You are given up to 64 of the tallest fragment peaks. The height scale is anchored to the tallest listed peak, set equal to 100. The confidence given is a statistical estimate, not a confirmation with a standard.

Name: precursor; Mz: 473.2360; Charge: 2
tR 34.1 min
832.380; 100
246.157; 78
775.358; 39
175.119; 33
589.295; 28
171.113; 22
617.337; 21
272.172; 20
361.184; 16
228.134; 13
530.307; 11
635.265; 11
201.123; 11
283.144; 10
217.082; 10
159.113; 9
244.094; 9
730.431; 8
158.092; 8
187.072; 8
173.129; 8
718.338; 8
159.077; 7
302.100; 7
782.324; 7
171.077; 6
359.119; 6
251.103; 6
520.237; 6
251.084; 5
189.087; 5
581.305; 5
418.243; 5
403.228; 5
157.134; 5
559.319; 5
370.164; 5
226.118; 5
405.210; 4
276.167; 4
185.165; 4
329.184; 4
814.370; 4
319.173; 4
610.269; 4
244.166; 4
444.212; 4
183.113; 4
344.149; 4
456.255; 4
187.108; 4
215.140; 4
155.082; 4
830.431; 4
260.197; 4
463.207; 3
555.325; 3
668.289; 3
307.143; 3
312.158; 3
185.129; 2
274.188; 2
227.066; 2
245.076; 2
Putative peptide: LGGEDIDAR
Conf.: firm
Could also be: none close
Modified residues: none | Calculated monoisotopic mass: 944.4563 Da | Mass error: +1.2 ppm | Cleavages seen: 7 of 8 | Residues whose order the peaks leave open: D5-I6
Peak annotations:
832.380; 100 [y8+]
246.157; 78 [y2+]
775.358; 39 [y7+]
175.119; 33 [y1+]
589.295; 28 [y5+]
171.113; 22 [b2+]
617.337; 21 [unassigned]
272.172; 20 [unassigned]
361.184; 16 [y3+]
228.134; 13 [b3+]
530.307; 11 [unassigned]
635.265; 11 [unassigned]
201.123; 11 [unassigned]
283.144; 10 [unassigned]
217.082; 10 [int ED-CO]
159.113; 9 [unassigned]
244.094; 9 [int GGE]
730.431; 8 [unassigned]
158.092; 8 [y1-NH3+]
187.072; 8 [int GE]
173.129; 8 [unassigned]
718.338; 8 [y6+]
159.077; 7 [int GE-CO]
302.100; 7 [int GED]
782.324; 7 [unassigned]
171.077; 6 [unassigned]
359.119; 6 [int GGED]
251.103; 6 [unassigned]
520.237; 6 [unassigned]
251.084; 5 [unassigned]
189.087; 5 [unassigned]
581.305; 5 [unassigned]
418.243; 5 [unassigned]
403.228; 5 [unassigned]
157.134; 5 [unassigned]
559.319; 5 [unassigned]
370.164; 5 [unassigned]
226.118; 5 [unassigned]
405.210; 4 [unassigned]
276.167; 4 [unassigned]
185.165; 4 [unassigned]
329.184; 4 [unassigned]
814.370; 4 [y8-H2O+]
319.173; 4 [unassigned]
610.269; 4 [unassigned]
244.166; 4 [unassigned]
444.212; 4 [unassigned]
183.113; 4 [unassigned]
344.149; 4 [unassigned]
456.255; 4 [y4-H2O+]
187.108; 4 [unassigned]
215.140; 4 [unassigned]
155.082; 4 [unassigned]
830.431; 4 [unassigned]
260.197; 4 [unassigned]
463.207; 3 [unassigned]
555.325; 3 [unassigned]
668.289; 3 [unassigned]
307.143; 3 [unassigned]
312.158; 3 [unassigned]
185.129; 2 [unassigned]
274.188; 2 [unassigned]
227.066; 2 [int ED-H2O]
245.076; 2 [int ED]

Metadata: Cleavage enzyme: trypsin. Instrument of acquisition: Q Exactive.